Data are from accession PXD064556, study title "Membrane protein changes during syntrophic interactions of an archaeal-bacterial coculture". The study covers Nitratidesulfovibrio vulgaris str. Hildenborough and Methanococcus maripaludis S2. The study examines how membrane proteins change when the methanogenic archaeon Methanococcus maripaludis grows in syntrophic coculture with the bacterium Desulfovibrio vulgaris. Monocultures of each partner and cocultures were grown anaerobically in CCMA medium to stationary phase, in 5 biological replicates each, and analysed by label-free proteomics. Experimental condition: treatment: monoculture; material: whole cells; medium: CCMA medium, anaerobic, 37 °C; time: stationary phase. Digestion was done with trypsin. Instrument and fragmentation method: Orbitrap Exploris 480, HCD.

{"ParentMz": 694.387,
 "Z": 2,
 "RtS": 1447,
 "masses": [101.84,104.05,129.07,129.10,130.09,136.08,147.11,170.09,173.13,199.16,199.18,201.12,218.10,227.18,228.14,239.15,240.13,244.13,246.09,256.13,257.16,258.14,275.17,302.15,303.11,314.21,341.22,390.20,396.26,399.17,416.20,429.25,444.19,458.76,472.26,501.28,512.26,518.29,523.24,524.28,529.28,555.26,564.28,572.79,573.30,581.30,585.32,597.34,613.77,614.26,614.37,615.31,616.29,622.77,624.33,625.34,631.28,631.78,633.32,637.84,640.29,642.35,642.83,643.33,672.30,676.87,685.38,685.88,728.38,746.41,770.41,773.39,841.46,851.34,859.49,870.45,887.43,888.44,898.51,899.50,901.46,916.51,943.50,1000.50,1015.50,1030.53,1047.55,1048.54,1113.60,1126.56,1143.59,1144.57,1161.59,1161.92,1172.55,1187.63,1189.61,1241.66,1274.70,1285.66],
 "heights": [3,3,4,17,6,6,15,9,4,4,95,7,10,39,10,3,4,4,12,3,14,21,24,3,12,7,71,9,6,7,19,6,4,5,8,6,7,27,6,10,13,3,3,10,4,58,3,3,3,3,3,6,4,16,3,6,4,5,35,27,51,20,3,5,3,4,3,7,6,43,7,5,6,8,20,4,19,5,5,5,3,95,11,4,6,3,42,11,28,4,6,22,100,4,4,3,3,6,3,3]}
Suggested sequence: LINMGLIDKDQK
Probability: 0.99
Could also be: none in contention
Mods: none
Molecular formula: C60H106N16O19S
Matched intensity: 74%
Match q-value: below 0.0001
Species: Methanococcus maripaludis
Neutral mass: 1386.759 Da
Peak identities: y_1 (147.11), y_2 (275.17), y_3 (390.20), y_4 (518.29), y_5 (633.32), y_6 (746.41), y_7 (859.49), y_8 (916.51), y_8²⁺ (458.76), y_9 (1047.55), y_9²⁺ (524.28), y_10 (1161.59), y_10²⁺ (581.30), y_11²⁺ (637.84), b_2 (227.18), b_3 (341.22), b_4 (472.26), b_5 (529.28), b_10 (1113.60), b_11 (1241.66), y_1-H2O (129.10), y_1-NH3 (130.09), y_2-H2O (257.16), y_2-NH3 (258.14), y_5-H2O (615.31), y_5-NH3 (616.29), y_8-H2O (898.51), y_9-NH3 (1030.53), y_10-H2O (1143.59), y_10-NH3 (1144.57), y_10-NH3²⁺ (572.79), b_5-NH3 (512.26), b_6-NH3 (625.34), a_2 (199.18), p-H2O²⁺ (685.38), p-NH3²⁺ (685.88), internal-NM-CO (218.10), internal-IN (228.14), internal-DK (244.13), internal-NM (246.09), internal-MGL (302.15), internal-NMG (303.11), internal-INMG (416.20), imm M (104.05)